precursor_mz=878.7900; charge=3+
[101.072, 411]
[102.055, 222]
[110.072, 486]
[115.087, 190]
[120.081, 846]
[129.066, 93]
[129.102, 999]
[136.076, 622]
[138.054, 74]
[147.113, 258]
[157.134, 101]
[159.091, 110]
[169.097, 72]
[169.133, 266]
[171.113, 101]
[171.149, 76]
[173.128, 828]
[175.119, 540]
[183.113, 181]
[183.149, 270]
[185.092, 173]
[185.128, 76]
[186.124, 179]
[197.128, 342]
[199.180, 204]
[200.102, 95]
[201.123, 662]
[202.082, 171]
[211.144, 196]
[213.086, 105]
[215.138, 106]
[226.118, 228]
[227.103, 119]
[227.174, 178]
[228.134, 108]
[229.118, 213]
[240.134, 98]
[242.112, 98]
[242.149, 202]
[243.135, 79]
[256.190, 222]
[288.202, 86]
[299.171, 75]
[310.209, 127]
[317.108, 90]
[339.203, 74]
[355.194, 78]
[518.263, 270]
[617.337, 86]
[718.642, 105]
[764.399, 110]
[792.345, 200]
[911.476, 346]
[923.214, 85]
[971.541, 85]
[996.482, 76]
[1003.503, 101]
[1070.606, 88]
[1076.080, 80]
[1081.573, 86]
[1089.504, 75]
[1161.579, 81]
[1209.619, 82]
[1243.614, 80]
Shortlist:
1) SLNSDISYFGVGGKQAVFFVGQSAR	0.90
PTMs: none | Precursor error: +9.2 ppm | Matched intensity: 40% | Bonds covered: 8 of 24 | Source protein: Structural maintenance of chromosomes flexible hinge domain-containing protein 1 (SMCHD1, A6NHR9) | Protein's organism: Homo sapiens | Residues whose order the peaks leave open: S1-L2, N3-K14, A16-V17, G21-A24
Peaks accounted for:
mz,ion
101.072,imm(Q)
120.081,imm(F)
136.076,imm(Y)
173.128,a2
175.119,y1
183.113,b2-H2O
201.123,b2
299.171,internal-QAV
317.108,internal-NSD
518.263,y5
617.337,y6
764.399,y7
911.476,y8
1081.573,y10
1209.619,y11

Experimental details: Taxon: Homo sapiens. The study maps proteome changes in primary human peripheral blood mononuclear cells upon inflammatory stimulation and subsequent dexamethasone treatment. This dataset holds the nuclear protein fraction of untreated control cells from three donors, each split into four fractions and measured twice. Sample conditions: material: peripheral blood mononuclear cells; treatment: untreated control; extract: nuclear proteins; method: Q Exactive LC-MS/MS. The proteins had been digested by trypsin. Fragmentation = HCD.